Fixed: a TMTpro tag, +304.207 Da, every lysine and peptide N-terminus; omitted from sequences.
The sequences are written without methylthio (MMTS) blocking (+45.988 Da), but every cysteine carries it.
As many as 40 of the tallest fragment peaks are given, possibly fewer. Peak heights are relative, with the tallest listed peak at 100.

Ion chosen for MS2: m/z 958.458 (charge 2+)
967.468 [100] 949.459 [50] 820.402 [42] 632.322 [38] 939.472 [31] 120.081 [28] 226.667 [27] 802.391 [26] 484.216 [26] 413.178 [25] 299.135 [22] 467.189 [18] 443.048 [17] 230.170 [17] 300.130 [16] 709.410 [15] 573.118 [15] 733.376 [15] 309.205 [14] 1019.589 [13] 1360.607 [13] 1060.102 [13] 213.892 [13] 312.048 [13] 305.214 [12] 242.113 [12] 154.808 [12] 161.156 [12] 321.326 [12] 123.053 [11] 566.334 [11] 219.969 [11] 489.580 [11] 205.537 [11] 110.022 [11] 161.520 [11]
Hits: no peptide assigned

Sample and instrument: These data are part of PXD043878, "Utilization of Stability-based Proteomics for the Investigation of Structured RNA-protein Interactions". The sample originates from Homo sapiens. The sample: strain: LNCaP; material: nuclear lysate. Proteolysis was carried out with trypsin. Mass spectrometer Orbitrap Exploris 480, fragmentation HCD.